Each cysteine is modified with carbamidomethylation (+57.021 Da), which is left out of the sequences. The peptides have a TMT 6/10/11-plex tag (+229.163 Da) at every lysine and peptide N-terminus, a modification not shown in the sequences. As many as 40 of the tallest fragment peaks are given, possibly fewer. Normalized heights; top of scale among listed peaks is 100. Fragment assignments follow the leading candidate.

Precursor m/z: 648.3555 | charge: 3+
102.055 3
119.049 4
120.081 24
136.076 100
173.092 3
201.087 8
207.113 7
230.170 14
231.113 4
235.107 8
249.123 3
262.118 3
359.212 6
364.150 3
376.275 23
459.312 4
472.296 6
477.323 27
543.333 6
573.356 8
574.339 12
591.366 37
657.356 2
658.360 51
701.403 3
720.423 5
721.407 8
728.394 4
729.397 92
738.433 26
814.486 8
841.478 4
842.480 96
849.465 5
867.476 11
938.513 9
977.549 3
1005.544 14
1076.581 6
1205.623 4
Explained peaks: y1+ +K = 376.275, y2+ +T = 477.323, y3+ +N = 591.366, y4+ +F = 738.433, y5+ +E = 867.476, y6+ +A = 938.513, b1+ +E = 359.212, b2+ +L = 472.296, b3+ +A = 543.333, b4+ +D = 658.360, b5+ +A = 729.397, b6+ +L = 842.480, b7+ +Y = 1005.544, b8+ +A = 1076.581, b9+ +E = 1205.623, y2-H2O+ = 459.312, y3-H2O+ = 573.356, y3-NH3+ = 574.339, y4-H2O+ = 720.423, y4-NH3+ = 721.407, y5-H2O+ = 849.465, a5+ = 701.403, a6+ = 814.486, a7+ = 977.549, internal-AE-CO = 173.092, internal-AE = 201.087, internal-YA-CO = 207.113, internal-YA = 235.107, internal-FN = 262.118, internal-YAE = 364.150, imm E = 102.055, imm F = 120.081, imm Y = 136.076, tag ion = 230.170
Rank 1: ELADALYAEFNTK (0.99)
Theoretical neutral mass: 1942.0453 Da; Precursor mass error: -0.3 ppm; Bond coverage: 12 of 12; Protein match: Proline--tRNA ligase (proS, Q99UK9); Order not shown by the fragments: none

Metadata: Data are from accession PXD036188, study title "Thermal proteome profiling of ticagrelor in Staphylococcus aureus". Sample species: Staphylococcus aureus. Recorded for this sample: tmt mix: ticagrelor doses and temperatures (2D thermal proteome profiling). For digestion, trypsin was used. Spectra from Q Exactive.